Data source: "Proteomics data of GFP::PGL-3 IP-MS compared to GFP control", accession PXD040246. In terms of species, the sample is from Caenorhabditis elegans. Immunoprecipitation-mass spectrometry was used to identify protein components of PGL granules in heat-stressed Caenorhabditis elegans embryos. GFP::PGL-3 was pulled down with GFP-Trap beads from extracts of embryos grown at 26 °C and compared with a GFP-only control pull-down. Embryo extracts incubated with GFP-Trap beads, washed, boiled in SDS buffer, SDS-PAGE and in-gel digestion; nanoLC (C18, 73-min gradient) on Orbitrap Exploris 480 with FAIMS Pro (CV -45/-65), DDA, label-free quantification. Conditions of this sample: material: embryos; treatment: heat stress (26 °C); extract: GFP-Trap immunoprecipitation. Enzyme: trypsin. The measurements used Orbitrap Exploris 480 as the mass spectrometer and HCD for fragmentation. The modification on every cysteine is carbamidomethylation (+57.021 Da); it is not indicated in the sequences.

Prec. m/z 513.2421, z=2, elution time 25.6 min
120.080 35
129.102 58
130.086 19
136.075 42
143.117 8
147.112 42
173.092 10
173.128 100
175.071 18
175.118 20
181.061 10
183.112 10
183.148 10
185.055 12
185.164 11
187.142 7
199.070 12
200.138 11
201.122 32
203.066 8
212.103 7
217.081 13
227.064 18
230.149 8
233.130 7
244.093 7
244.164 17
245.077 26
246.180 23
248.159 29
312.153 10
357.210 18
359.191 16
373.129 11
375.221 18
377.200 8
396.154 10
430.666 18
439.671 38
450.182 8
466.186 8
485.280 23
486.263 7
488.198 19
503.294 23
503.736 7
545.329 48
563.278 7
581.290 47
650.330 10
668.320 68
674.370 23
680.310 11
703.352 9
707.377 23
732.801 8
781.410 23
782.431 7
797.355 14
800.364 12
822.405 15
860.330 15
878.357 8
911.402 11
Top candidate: EDLSGFETK (0.99)
Elemental formula: C44H68N10O18
Theoretical neutral mass: 1024.4713 Da
Intensity explained: 34%
Protein: Protein BCCIP homolog (ZK1127.4, Q23402)
Location: 211-219
Protein's organism: Caenorhabditis elegans
Peaks accounted for: 147.112 -> y1; 248.159 -> y2; 377.200 -> y3; 581.290 -> y5; 668.320 -> y6; 781.410 -> y7; 245.077 -> b2; 129.102 -> y1-H2O; 130.086 -> y1-NH3; 230.149 -> y2-H2O; 359.191 -> y3-H2O; 563.278 -> y5-H2O; 227.064 -> b2-H2O; 217.081 -> a2; 120.080 -> Imm-F